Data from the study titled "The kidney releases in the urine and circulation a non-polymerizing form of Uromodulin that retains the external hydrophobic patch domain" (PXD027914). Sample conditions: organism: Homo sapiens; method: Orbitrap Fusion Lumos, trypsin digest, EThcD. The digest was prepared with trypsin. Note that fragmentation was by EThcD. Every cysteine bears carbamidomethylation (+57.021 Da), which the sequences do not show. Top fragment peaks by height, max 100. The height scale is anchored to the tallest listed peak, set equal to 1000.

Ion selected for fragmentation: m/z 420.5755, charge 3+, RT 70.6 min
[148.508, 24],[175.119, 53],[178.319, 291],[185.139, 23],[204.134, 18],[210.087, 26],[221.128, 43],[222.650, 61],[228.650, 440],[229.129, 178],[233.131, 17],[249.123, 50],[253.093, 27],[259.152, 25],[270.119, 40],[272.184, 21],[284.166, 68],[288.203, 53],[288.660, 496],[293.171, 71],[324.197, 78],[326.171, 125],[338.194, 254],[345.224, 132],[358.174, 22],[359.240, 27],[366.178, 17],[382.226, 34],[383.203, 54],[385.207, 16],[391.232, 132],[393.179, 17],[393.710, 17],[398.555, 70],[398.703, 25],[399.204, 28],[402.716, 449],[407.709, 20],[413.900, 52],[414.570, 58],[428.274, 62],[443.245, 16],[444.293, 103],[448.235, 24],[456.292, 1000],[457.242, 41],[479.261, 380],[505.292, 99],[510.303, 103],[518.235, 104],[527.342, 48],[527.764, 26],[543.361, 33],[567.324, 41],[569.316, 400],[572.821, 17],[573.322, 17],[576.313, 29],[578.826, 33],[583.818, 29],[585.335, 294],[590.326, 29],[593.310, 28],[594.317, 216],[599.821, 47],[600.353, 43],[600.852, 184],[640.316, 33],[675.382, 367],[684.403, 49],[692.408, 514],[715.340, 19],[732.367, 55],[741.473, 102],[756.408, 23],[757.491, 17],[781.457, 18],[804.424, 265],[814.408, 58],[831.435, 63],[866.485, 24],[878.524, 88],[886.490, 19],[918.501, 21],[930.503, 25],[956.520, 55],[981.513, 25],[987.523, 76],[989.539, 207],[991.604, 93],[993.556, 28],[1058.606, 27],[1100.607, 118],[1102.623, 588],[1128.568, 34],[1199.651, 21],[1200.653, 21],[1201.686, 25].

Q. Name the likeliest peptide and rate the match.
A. HDLLPVEPALR 99%

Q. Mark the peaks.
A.
* 175.119 = y1
* 288.203 = y2
* 359.240 = y3
* 456.292 = y4
* 228.650 = y4²⁺
* 585.335 = y5
* 293.171 = y5²⁺
* 684.403 = y6
* 781.457 = y7
* 391.232 = y7²⁺
* 272.184 = z2
* 569.316 = z5
* 878.524 = z8
* 991.604 = z9
* 253.093 = b2
* 366.178 = b3
* 479.261 = b4
* 576.313 = b5
* 288.660 = b5²⁺
* 675.382 = b6
* 338.194 = b6²⁺
* 804.424 = b7
* 402.716 = b7²⁺
* 270.119 = c2
* 383.203 = c3
* 692.408 = c6
* 918.501 = c8
* 989.539 = c9
* 1102.623 = c10
* 567.324 = y5-H2O
* 284.166 = y5-H2O²⁺
* 382.226 = y7-H2O²⁺
* 393.710 = b7-H2O²⁺
* 414.570 = parent-H2O³⁺
* 326.171 = internal PVE
Looks chimeric with: TFDHLTVVGLR [z=3] - b2 249.123, y3 345.224, y4 444.293, y5 543.361, b6 715.340, y7 757.491, b7 814.408